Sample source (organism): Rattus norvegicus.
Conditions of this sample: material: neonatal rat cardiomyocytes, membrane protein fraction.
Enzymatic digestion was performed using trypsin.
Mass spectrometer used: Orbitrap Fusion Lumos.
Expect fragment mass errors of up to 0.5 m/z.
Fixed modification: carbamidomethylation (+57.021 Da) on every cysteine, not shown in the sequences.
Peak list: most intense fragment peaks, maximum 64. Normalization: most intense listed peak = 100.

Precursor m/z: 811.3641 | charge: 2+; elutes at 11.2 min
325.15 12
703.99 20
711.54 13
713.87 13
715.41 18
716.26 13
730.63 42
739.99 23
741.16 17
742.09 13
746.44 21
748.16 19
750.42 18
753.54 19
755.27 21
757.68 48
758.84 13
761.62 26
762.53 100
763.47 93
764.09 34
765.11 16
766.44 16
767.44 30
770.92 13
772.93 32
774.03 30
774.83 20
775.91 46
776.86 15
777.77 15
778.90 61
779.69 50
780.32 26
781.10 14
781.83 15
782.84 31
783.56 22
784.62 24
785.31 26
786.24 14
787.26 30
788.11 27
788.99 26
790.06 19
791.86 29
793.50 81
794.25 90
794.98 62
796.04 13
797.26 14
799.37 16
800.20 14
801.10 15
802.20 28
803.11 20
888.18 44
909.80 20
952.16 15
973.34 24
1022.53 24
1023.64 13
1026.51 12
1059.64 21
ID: VTAEAQGSQEACAGSR (good)
PTMs: only the fixed ones | Precursor mass error: -1.6 ppm | Matched intensity: 4% | Bond coverage: 3 of 15 | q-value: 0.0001 | Measured neutral mass: 1620.714 Da
Peaks accounted for: 711.54 is y14++, 750.42 is y7+, 1022.53 is y10+, 1023.64 is y10+ 13C